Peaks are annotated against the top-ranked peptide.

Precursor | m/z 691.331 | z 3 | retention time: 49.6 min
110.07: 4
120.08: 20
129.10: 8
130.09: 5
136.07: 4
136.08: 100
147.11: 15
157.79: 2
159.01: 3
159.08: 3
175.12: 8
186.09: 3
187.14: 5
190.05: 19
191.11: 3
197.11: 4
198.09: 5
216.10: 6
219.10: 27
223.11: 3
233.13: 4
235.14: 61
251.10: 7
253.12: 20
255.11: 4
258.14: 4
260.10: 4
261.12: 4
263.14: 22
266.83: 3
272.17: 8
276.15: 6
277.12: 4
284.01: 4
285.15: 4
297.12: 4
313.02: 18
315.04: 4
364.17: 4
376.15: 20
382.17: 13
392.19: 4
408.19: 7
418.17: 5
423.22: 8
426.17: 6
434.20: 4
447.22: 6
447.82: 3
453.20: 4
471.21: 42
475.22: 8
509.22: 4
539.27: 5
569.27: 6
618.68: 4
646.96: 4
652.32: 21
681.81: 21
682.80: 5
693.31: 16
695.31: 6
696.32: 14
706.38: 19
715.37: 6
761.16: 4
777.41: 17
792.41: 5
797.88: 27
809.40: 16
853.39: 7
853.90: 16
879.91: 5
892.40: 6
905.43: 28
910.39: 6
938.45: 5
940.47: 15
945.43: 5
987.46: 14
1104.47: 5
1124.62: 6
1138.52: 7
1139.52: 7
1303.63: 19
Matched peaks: 147.11 -> y1 +K, 276.15 -> y2 +E, 423.22 -> y3 +F, 706.38 -> y6 +PSV, 777.41 -> y7 +A, 940.47 -> y8 +Y, 539.27 -> y9++ +H, 1303.63 -> y11 +PE, 652.32 -> y11++, 797.88 -> y14++ +GSF, 905.43 -> y16++ +SQ, 263.14 -> b2 +VY, 129.10 -> y1-H2O, 130.09 -> y1-NH3, 258.14 -> y2-H2O, 853.39 -> y15-NH3++, 235.14 -> a2, 186.09 -> int. QG, 198.09 -> int. SQ-H2O, 216.10 -> int. SQ, 223.11 -> int. YS-CO, 251.10 -> int. YS, 277.12 -> int. FE, 695.31 -> int. PEHYAP, 110.07 -> imm. H, 120.08 -> imm. F, 136.08 -> imm. Y
Shortlist:
#1 VYSQGSFPEHYAPSVFEK (firm)
Formula: C97H134N22O29; Theoretical neutral mass: 2070.9687 Da; Protein: Rho-related GTP-binding protein RhoF (RHOF, Q9HBH0); Location: 38-55; Order taken from the database: V1-Y2, S3-Q4, G5-F7, P8-E9, P13-V15

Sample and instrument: The sample under study is from Homo sapiens. Fragment ions were generated by HCD.